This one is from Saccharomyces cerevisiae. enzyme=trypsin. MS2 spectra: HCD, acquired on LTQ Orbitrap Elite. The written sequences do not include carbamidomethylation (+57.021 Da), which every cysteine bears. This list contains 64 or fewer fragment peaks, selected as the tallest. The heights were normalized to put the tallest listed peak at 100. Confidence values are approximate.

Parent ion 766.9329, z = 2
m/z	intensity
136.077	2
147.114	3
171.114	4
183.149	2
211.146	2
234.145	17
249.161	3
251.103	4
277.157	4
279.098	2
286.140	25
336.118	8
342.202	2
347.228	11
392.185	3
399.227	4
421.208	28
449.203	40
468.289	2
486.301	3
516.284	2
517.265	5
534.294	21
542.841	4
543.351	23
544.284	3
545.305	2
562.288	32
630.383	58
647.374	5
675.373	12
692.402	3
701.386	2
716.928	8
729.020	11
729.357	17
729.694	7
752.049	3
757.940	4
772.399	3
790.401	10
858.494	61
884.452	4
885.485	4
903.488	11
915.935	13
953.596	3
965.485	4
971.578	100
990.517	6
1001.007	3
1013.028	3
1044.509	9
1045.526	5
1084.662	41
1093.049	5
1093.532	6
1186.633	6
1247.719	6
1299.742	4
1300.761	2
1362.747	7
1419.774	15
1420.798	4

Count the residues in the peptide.
Residue count: 13.

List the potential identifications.
IGDYILK(succ)SPVLSK
Assignment confidence: confident, 99%
Next best: none found

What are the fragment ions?
136.077: Y immonium, 147.114: y1+, 171.114: b2+, 234.145: y2+, 249.161: YI-CO internal, 251.103: DY-CO internal, 277.157: YI internal, 279.098: DY internal, 286.140: b3+, 336.118: GDY internal, 342.202: LK(succ) internal, 347.228: y3+, 392.185: DYI internal, 421.208: a4+, 449.203: b4+, 534.294: a5+, 542.841: y9++, 543.351: y5+, 544.284: b9++, 562.288: b5+, 630.383: y6+, 647.374: a6+, 675.373: b6+, 701.386: y12-H2O++, 858.494: y7+, 903.488: b7+, 971.578: y8+, 990.517: b8+, 1084.662: y9+, 1186.633: b10+, 1247.719: y10+, 1362.747: y11+, 1419.774: y12+

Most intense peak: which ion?
m/z 971.578 is due to y8+, that is, the last 8 residues (LKSPVLSK), charge 1+.

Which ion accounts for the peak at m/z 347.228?
The annotation at m/z 347.228 is y3+, which stands for the last 3 residues (LSK), charge 1+.

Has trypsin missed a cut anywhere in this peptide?
No.

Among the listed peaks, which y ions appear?
y1, y2, y3, y5, y6, y7, y8, y9, y10, y11 and y12.